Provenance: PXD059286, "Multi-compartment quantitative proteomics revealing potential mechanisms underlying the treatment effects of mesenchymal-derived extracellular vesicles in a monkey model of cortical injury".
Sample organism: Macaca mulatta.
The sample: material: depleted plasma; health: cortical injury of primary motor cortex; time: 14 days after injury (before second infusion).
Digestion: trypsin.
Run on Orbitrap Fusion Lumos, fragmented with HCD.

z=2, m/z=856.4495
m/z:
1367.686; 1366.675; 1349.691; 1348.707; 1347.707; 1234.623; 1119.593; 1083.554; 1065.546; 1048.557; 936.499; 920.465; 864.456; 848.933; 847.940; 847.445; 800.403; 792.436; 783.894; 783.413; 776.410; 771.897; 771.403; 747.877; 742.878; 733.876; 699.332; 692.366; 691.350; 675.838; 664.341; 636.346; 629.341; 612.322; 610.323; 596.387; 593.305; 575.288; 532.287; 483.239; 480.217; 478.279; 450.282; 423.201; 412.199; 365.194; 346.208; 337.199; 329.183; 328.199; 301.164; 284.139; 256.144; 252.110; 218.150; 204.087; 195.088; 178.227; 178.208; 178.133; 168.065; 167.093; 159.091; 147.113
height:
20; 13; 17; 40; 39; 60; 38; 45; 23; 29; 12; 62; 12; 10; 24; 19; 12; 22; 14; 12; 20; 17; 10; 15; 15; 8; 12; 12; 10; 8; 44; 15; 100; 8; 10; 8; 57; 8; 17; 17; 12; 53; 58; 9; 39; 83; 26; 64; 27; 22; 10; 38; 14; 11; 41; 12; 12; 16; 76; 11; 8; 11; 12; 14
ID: LGGHLDAKGSFPWQAK [high]
Mods: none
Formula: C79H118N22O21
Calculated mass: 1710.8842 Da
Precursor error: +0.2 ppm
Bond coverage: 12 of 15
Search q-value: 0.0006
Observed mass: 1710.884 Da
Cleavage: one end was not made by the enzyme
Order not shown by the fragments: L1-G2, G3-H4, G9-S10
Peak assignments: 147.11 y1; 159.09 immonium W; 167.09 int(GH-28); 195.09 int(GH); 218.15 y2; 252.11 int(GGH); 256.14 int(PW-28); 284.14 int(PW); 328.20 y3-18; 329.18 y3-17; 337.20 a4; 346.21 y3; 365.19 b4; 412.20 int(PWQ); 423.20 int(GHLD); 450.28 a5; 478.28 b5; 483.24 int(PWQA); 532.29 y4; 593.31 b6; 629.34 y5; 636.35 a7; 664.34 b7; 733.88 y13-18^2; 747.88 b14^2; 771.40 y14^2; 776.41 y6; 792.44 b8; 847.45 precursor-18^2; 847.94 precursor-17^2; 920.47 y8; 936.50 b10; 1048.56 y9; 1065.55 b11-18; 1083.55 b11; 1119.59 y10; 1234.62 y11; 1347.71 y12; 1348.71 y12 13C